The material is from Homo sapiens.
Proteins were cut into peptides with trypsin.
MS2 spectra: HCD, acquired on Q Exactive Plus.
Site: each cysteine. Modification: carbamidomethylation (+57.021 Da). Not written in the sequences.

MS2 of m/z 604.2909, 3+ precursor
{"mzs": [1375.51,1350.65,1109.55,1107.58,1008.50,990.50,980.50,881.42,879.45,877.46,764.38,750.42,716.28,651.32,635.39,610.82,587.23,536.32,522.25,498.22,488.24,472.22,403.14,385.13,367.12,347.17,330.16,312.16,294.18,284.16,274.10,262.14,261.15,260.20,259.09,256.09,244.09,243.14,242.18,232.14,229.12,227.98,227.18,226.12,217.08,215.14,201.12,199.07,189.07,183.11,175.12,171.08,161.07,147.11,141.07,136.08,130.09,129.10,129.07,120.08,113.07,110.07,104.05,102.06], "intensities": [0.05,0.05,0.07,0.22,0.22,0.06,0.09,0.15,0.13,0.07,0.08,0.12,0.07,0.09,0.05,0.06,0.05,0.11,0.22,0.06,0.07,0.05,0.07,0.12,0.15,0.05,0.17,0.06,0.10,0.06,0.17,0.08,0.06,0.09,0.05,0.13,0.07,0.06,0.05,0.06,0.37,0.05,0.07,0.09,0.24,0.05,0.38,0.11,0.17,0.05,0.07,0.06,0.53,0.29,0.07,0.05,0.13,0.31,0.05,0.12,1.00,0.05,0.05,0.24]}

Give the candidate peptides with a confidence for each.
GMEGSEIVEEDVNKFK
Certainty: firm, 99%
Also possible: none in contention

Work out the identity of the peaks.
102.06 immonium E
104.05 immonium M
120.08 immonium F
129.10 y1-H2O
130.09 y1-NH3
147.11 y1
161.07 a2
189.07 b2
256.09 int(EGS-H2O)
274.10 int(EGS)
294.18 y2
312.16 int(SEI-H2O)
330.16 int(SEI)
403.14 int(EGSE)
536.32 y4
610.82 y10++
635.39 y5
750.42 y6
879.45 y7
990.50 y8-H2O
1008.50 y8
1107.58 y9

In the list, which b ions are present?
b2.

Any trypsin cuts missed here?
The number of missed sites is 1: after K14.

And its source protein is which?
Clusterin-associated protein 1 (CLUAP1, Q96AJ1), residues 112 to 127.